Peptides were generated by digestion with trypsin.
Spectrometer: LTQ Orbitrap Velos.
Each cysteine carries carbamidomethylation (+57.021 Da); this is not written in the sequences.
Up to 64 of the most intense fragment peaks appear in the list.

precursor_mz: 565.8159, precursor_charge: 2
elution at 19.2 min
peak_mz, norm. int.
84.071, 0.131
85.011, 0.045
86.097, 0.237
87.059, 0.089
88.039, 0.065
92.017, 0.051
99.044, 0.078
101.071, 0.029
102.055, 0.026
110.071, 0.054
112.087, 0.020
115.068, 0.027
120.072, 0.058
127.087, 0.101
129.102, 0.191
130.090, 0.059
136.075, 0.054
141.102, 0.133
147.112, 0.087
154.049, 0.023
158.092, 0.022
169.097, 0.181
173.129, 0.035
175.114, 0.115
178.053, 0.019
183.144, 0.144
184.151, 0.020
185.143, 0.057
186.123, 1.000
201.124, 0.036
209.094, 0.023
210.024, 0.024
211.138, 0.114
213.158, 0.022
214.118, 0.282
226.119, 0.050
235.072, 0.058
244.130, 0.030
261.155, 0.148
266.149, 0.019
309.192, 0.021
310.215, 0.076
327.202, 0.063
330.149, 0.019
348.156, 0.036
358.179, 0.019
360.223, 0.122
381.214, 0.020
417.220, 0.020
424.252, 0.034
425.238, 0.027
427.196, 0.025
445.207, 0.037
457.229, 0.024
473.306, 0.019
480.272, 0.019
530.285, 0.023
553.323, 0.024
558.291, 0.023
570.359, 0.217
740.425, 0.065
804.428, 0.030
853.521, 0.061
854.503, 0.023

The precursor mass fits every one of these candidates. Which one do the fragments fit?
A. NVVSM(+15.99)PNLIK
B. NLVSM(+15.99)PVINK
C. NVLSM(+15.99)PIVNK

Candidate C: NVLSM(+15.99)PIVNK. A count of matched b and y ions gives 2 for A, 6 for B and 8 for C.

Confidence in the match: 0.99
Fragment annotation: 86.10 (immonium L/I), 129.10 (y1-H2O+), 147.11 (y1+), 173.13 (int. LS-CO), 186.12 (a2+), 201.12 (int. LS), 213.16 (int. VL), 214.12 (b2+), 235.07 (int. SM(+15.99)), 244.13 (y2-NH3+), 261.16 (y2+), 309.19 (b3-H2O+), 327.20 (b3+), 330.15 (int. LSM(+15.99)-H2O), 348.16 (int. LSM(+15.99)), 358.18 (int. M(+15.99)PI), 360.22 (y3+), 424.25 (int. PIVN), 445.21 (int. LSM(+15.99)P), 473.31 (y4+), 570.36 (y5+), 740.43 (y7-CH4SO+), 804.43 (y7+)